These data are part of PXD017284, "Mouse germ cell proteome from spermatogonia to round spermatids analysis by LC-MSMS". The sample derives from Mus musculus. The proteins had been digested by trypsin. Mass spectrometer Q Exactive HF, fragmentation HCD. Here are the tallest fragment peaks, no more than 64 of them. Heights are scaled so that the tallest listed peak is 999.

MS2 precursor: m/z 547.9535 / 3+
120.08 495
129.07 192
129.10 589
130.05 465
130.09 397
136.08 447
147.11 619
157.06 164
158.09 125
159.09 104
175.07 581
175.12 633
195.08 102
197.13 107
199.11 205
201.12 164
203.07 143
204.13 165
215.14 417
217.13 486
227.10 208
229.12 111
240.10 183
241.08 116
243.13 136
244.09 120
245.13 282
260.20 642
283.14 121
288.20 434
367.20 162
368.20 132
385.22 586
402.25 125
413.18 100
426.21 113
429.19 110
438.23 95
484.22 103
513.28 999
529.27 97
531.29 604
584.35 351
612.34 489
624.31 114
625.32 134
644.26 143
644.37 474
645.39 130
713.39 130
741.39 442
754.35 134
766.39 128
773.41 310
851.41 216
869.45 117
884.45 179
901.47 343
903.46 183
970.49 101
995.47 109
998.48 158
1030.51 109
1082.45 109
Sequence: RLDQVEQELNELR
Conf.: near certain
Other candidates: n/a
Chemical formula: C68H116N22O25; Monoisotopic mass: 1640.8482 Da; Precursor mass error: -5.8 ppm; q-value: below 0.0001; Organism: Mus musculus
Interpreted peaks:
- y1-NH3, 158.09
- y1, 175.12
- y2, 288.20
- b3, 385.22
- b4, 513.28
- y4, 531.29
- a5, 584.35
- b5, 612.34
- y5, 644.37
- a6, 713.39
- b6, 741.39
- y6, 773.41
- b7, 869.45
- y7-NH3, 884.45
- y7, 901.47
- a8, 970.49
- b8, 998.48
- y8, 1030.51